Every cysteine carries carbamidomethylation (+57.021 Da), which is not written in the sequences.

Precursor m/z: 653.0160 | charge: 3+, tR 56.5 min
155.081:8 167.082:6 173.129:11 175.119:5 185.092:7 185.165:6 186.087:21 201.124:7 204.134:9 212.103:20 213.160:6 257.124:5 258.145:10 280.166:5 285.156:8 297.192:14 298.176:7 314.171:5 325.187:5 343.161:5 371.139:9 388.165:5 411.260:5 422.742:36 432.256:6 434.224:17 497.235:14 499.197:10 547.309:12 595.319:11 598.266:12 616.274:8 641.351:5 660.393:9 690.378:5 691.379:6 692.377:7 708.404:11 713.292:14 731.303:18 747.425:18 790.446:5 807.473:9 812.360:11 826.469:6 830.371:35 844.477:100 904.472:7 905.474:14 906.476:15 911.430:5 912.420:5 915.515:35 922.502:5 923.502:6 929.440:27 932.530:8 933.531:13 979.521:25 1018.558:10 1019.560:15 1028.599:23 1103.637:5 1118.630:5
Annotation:
y2 +GK	204.134
y4 +TE	434.224
y5 +L	547.309
y6 +L	660.393
y7 +S	747.425
y8 +P	844.477
y8^2	422.742
y9 +A	915.515
y10 +I	1028.599
b5	616.274
b6 +D	731.303
b7 +V	830.371
b8 +V	929.440
y8-18	826.469
b3-18	371.139
b4-18	499.197
b5-18	598.266
b6-18	713.292
b7-18	812.360
b8-18	911.430
b8-17	912.420
PS-18 internal	167.082
SL-28 internal	173.129
PS internal	185.092
VI-28 internal	185.165
SL internal	201.124
VI internal	213.160
QQ internal	257.124
PSL-18 internal	280.166
PSL internal	298.176
VDV internal	314.171
QVD internal	343.161
MQQ internal	388.165
PSLL internal	411.260
PSLLTE internal	641.351
Candidate peptides:
* EMQQVDVVIAPSLLTEGK | secure, 99%
Mods: none; Bond coverage: 11 of 17; Species: Synechocystis sp.; Measured neutral mass: 1956.026 Da; Order not shown by the fragments: E1-V5, T15-E16, G17-K18

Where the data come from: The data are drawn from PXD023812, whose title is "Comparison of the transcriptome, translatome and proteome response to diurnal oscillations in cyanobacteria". Taxon: Synechocystis sp. PCC 6803 substr. GT-I. Experimental condition: strain: PCC 6803 substrain GT-I; material: cells; medium: BG-11; setting: turbidostat photobioreactor, artificial day-night light regime, 7% CO2. The digestion used trypsin. MS/MS on Q Exactive HF, fragmentation by HCD.